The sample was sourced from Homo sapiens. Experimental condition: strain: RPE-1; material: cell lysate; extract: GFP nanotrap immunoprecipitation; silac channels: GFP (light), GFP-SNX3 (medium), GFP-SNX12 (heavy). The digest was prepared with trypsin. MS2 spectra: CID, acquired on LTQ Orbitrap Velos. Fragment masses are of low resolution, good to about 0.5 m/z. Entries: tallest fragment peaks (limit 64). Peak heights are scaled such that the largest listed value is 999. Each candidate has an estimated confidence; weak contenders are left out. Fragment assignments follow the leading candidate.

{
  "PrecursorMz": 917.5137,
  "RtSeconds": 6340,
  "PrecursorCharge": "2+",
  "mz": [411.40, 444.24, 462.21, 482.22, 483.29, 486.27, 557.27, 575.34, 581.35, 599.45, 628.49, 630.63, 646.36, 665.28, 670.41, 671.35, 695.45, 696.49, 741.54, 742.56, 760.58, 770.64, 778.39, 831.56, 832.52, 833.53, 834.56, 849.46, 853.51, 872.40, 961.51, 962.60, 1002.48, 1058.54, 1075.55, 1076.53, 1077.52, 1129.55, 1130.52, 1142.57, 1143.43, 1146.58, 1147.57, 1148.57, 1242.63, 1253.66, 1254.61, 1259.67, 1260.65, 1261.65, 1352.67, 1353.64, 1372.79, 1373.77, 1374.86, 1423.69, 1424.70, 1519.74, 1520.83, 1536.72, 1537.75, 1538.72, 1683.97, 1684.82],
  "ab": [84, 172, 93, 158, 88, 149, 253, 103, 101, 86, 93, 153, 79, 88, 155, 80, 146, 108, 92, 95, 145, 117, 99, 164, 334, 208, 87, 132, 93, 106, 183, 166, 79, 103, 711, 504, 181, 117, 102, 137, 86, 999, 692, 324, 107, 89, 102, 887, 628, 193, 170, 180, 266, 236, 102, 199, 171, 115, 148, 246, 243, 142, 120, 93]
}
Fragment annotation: y3 +LFK[+4.0251] at 411.40; y4 +A at 482.22; y5 +V at 581.35; y6 +N at 695.45; y7 +H at 832.52; y8 +E at 961.51; y9 +N at 1075.55; y10 +A at 1146.58; y11 +L at 1259.67; y12 +I at 1372.79; y13 2+ +F at 760.58; y15 2+ +AA at 831.56; b5 at 462.21; b6 +I at 575.34; b10 at 1002.48; b12 +HN at 1253.66; b13 +V at 1352.67; b14 +A at 1423.69; b15 +L at 1536.72; b16 +F at 1683.97; y9-NH3 at 1058.54; y10-NH3 at 1129.55; y11-NH3 at 1242.63; b5-H2O at 444.24; b6-H2O at 557.27; b7-H2O at 670.41; y13 or b15-NH3 at 1519.74; b7-H2O isotope at 671.35; y7 isotope at 833.53; y9 isotope at 1076.53; y10-NH3 isotope at 1130.52; y10 isotope at 1147.57; y11 isotope at 1260.65; b13 isotope at 1353.64; y12 isotope at 1373.77; b14 isotope at 1424.70; b15 isotope at 1537.75; b16 isotope at 1684.82
Assignment: ATAAFILANEHNVALFK[+4.0251] 0.99
Error: +2.3 ppm
Bond coverage: 14 of 16
Source protein: Importin-5 (IPO5, O00410)
Residues: 196-212
Taxon: Homo sapiens
Order not shown by the fragments: A1-T2